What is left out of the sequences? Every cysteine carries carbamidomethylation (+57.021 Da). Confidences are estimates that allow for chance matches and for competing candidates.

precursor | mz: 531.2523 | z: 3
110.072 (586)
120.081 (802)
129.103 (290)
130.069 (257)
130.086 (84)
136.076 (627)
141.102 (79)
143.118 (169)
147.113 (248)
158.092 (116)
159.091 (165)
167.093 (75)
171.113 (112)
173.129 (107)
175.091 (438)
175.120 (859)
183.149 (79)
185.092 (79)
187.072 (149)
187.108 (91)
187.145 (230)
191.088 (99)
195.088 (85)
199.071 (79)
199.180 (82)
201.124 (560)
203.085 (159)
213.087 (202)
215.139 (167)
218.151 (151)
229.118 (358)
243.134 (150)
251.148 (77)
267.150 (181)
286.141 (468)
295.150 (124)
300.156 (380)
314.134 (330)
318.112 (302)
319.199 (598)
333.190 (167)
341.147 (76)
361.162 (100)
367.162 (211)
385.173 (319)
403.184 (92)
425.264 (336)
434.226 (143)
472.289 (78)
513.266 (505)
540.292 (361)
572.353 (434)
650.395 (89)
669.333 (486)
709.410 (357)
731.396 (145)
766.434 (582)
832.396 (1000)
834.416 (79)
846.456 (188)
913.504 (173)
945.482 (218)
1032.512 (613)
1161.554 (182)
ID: MADLESLYEDLHR (prob. 0.99)
Mods: none; Monoisotopic mass: 1590.7348 Da; Precursor error: +0.2 ppm; Protein: Hydrolase YxeP (yxeP3, A0ABY3Z4G2); Location: 17-29; Organism: Streptomyces rimosus; Residues the ladder does not order: M1-A2, L11-H12
What each peak is:
110.072 (586) immonium H
120.081 (802) ?
129.103 (290) ?
130.069 (257) ?
130.086 (84) ?
136.076 (627) immonium Y
141.102 (79) ?
143.118 (169) ?
147.113 (248) ?
158.092 (116) y1-NH3
159.091 (165) ?
167.093 (75) ?
171.113 (112) ?
173.129 (107) ?
175.091 (438) a2
175.120 (859) y1
183.149 (79) ?
185.092 (79) ?
187.072 (149) ?
187.108 (91) ?
187.145 (230) ?
191.088 (99) ?
195.088 (85) ?
199.071 (79) ?
199.180 (82) ?
201.124 (560) ?
203.085 (159) b2
213.087 (202) ?
215.139 (167) ?
218.151 (151) ?
229.118 (358) ?
243.134 (150) ?
251.148 (77) ?
267.150 (181) ?
286.141 (468) ?
295.150 (124) y2-NH3
300.156 (380) int ADL
314.134 (330) ?
318.112 (302) b3
319.199 (598) ?
333.190 (167) ?
341.147 (76) ?
361.162 (100) ?
367.162 (211) ?
385.173 (319) ?
403.184 (92) ?
425.264 (336) y3
434.226 (143) ?
472.289 (78) ?
513.266 (505) ?
540.292 (361) y4
572.353 (434) ?
650.395 (89) ?
669.333 (486) y5
709.410 (357) ?
731.396 (145) ?
766.434 (582) ?
832.396 (1000) y6
834.416 (79) ?
846.456 (188) ?
913.504 (173) ?
945.482 (218) y7
1032.512 (613) y8
1161.554 (182) y9

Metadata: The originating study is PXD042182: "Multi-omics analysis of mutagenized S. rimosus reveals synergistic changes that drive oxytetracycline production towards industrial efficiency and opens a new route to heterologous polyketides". The biological material was derived from Streptomyces rimosus subsp. rimosus. Conditions of this sample: material: cells. Protein cleavage by trypsin. Spectra were acquired on Q Exactive HF. Where isotope peaks gave a fragment's charge, it was converted to its singly charged m/z.